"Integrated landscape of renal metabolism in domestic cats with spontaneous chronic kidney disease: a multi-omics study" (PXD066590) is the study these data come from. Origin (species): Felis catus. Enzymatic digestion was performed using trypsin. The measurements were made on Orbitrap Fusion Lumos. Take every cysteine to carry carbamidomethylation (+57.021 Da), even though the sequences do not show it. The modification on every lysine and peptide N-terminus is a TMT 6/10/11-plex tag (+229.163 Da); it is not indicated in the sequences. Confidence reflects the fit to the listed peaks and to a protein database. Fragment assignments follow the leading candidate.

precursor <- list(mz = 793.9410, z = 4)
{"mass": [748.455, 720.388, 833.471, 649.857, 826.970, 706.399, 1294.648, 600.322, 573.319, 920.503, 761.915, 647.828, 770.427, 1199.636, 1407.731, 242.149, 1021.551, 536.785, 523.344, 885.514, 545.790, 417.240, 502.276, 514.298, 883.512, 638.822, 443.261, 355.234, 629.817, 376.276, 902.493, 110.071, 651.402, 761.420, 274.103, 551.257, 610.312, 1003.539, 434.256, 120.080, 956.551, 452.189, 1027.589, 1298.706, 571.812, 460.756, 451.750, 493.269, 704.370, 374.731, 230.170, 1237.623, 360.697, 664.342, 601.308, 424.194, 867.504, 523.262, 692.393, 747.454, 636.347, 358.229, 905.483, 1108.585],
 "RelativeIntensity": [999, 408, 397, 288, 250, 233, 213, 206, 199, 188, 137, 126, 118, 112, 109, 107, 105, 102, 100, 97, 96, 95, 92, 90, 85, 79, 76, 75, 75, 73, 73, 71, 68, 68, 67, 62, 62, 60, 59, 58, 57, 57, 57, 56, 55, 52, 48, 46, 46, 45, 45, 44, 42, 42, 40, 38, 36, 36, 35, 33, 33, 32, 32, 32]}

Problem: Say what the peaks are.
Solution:
ion	m/z
y1	376.276
y2	523.344
y3	651.402
y4	748.455
y4²⁺	374.731
y5	885.514
y5²⁺	443.261
y6	956.551
y7	1027.589
y7²⁺	514.298
y8²⁺	571.812
y9	1199.636
y9²⁺	600.322
y10	1298.706
y10²⁺	649.857
y11²⁺	706.399
y12²⁺	770.427
y13²⁺	826.970
y14²⁺	883.512
b1	358.229
b4	573.319
b5	720.388
b6	833.471
b7	920.503
b8	1021.551
b9	1108.585
b10	1237.623
b11	1294.648
b12	1407.731
y12-H2O²⁺	761.420
y12-NH3²⁺	761.915
b7-H2O	902.493
b8-H2O	1003.539
a5	692.393
LQ internal	242.149
SEG internal	274.103
ILQ internal	355.234
H immonium	110.071
F immonium	120.080
tag ion	230.170

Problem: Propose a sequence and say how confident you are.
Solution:
1. QSGAFLSTSEGLILQLVGDAAHPQFK: near certain, 99%

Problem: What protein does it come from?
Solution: Isochorismatase domain containing 2 (A0ABI7ZZQ1), residues 152 to 177; number of other genes with the same peptide: 2.

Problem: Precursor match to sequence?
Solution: With a calculated m/z of 793.9406, the error comes to +0.5 ppm.